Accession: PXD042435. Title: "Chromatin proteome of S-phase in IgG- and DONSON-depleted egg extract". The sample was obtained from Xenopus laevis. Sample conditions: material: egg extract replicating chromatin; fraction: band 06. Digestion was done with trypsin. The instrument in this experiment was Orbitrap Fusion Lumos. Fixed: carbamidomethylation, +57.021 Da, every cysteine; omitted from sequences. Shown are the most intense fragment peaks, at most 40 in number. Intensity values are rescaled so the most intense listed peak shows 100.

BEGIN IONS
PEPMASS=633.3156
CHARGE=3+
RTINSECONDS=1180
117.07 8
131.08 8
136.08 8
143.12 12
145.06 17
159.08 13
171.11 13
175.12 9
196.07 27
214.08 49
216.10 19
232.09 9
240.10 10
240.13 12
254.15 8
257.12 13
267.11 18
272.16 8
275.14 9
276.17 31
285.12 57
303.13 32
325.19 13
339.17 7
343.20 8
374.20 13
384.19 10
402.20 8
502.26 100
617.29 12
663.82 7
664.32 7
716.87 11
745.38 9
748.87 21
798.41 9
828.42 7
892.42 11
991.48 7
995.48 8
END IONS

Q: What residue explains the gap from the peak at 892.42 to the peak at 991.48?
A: For a gap of 99.06, the match is valine (V), with residue mass 99.07.

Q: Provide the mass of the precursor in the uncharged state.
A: 1896.925 Da, where the mass equals 3 times (m/z − 1.00728).

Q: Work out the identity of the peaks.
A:
  117.07 a2
  131.08 internal SA-CO
  136.08 immonium Y
  143.12 internal AV-CO
  145.06 b2
  159.08 internal SA
  171.11 internal AV
  175.12 y1
  214.08 b3-H2O
  232.09 b3
  254.15 internal GLT-H2O
  272.16 internal GLT
  275.14 a4
  276.17 y2
  285.12 b4-H2O
  303.13 b4
  343.20 internal GLTA
  374.20 a5
  384.19 b5-H2O
  402.20 b5
  502.26 y4
  617.29 y5
  663.82 y11 2+
  664.32 y11 2+ M+1
  716.87 y13-CH4SO 2+
  745.38 y6
  748.87 y13 2+
  798.41 y14 2+
  828.42 y7-CH4SO
  892.42 y7
  991.48 y8

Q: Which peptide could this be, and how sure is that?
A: GSSAVGLTAYVM(+15.99)KDPETR
Confidence: secure, 99%

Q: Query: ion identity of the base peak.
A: The ion y4 gives the peak at m/z 502.26; it corresponds to the last 4 residues (PETR), charge 1+.

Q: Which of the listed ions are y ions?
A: y1, y2, y4, y5, y6, y7, y8, y11, y13 and y14.

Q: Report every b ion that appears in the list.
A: b2, b3, b4 and b5.